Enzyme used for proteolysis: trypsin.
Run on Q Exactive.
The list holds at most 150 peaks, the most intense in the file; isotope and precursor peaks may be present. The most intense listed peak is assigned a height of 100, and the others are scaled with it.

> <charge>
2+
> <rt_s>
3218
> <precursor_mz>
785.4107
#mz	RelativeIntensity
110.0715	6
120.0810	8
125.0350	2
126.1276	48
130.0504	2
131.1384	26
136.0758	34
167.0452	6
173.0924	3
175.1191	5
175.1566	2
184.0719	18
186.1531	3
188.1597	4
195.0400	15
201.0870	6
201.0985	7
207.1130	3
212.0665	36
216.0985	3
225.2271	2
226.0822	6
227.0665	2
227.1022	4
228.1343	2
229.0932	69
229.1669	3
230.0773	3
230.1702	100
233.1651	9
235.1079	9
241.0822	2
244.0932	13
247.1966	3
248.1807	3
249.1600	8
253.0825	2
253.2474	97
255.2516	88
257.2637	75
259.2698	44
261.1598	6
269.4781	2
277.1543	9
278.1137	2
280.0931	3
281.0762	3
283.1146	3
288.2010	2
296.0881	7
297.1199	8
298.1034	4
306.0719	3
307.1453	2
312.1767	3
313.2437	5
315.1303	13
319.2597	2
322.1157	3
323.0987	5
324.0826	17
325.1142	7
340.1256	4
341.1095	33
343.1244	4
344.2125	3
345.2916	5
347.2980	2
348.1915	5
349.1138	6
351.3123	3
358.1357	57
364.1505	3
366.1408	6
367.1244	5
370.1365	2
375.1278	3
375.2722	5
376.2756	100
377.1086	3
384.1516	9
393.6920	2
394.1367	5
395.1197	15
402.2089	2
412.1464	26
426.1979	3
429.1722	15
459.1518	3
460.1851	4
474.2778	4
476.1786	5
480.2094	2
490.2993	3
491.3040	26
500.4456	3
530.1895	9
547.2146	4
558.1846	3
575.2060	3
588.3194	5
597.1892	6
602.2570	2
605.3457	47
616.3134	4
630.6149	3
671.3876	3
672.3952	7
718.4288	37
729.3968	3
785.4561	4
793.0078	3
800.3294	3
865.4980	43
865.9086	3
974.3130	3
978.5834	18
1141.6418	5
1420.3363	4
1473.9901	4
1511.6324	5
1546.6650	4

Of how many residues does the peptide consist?
Length: 11 residues.

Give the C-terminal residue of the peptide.
The residue is lysine (K).

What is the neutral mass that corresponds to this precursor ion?
Using (m/z − 1.00728) × 2, the mass is 1568.807 Da.

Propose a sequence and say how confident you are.
NNEAYLFINDK(tmt)
Confidence: firm, 99%

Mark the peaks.
immonium F (120.0810) | reporter (126.1276) | reporter (131.1384) | immonium Y (136.0758) | internal EA-CO (173.0924) | internal EA (201.0870) | a2 (201.0985) | internal AY-CO (207.1130) | b2-NH3 (212.0665) | internal NE-CO (216.0985) | internal NE-H2O (226.0822) | internal IN (228.1343) | b2 (229.0932) | internal ND (230.0773) | intact tag (230.1702) | internal LF-CO (233.1651) | internal AY (235.1079) | internal NE (244.0932) | internal YL-CO (249.1600) | internal LF (261.1598) | internal YL (277.1543) | internal NEA-H2O (297.1199) | internal NEA (315.1303) | b3-H2O (340.1256) | b3-NH3 (341.1095) | internal AYL (348.1915) | b3 (358.1357) | internal EAY (364.1505) | y1 (376.2756) | b4-NH3 (412.1464) | b4 (429.1722) | y2-NH3 (474.2778) | y2 (491.3040) | b5-NH3 (575.2060) | y3-NH3 (588.3194) | y3 (605.3457) | y4 (718.4288) | y5 (865.4980) | y6 (978.5834) | y7 (1141.6418)